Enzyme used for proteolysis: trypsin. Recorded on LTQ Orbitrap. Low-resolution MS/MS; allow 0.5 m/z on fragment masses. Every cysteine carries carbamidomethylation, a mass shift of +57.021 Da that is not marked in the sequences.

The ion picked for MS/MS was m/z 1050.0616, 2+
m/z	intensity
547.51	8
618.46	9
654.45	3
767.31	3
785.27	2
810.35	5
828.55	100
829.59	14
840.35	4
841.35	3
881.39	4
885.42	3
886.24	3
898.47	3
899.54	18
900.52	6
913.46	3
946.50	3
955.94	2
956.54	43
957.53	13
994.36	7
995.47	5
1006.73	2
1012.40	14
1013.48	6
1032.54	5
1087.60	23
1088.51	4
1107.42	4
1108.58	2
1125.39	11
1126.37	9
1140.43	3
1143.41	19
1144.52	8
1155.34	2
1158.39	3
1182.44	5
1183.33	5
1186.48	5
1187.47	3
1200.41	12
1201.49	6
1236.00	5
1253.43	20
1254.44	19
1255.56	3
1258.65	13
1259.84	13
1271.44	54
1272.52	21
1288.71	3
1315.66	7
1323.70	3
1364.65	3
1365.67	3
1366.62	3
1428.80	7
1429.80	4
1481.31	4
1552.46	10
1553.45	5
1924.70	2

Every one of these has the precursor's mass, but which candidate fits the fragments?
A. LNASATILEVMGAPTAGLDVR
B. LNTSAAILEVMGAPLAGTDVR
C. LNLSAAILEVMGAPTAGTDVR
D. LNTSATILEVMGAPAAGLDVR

Choice B, LNTSAAILEVMGAPLAGTDVR. Totals of matched b and y ions: 14 for A, 18 for B, 6 for C and 2 for D.

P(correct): 0.99
Ion assignments: y5 at 547.51 | y6 +A at 618.46 | y8 +PL at 828.55 | y9 +A at 899.54 | y10 +G at 956.54 | y11 +M at 1087.60 | y13 +EV at 1315.66 | y14 +L at 1428.80 | b9 at 913.46 | b10 +V at 1012.40 | b11 +M at 1143.41 | b12 +G at 1200.41 | b13 +A at 1271.44 | y8-18 at 810.35 | y9-18 at 881.39 | b7-17 at 654.45 | b8-17 at 767.31 | a9 at 885.42 | y8+i at 829.59 | y9+i at 900.52 | y10+i at 957.53 | b10+i at 1013.48 | y11+i at 1088.51 | b11+i at 1144.52 | b12+i at 1201.49 | b13+i at 1272.52 | y14+i at 1429.80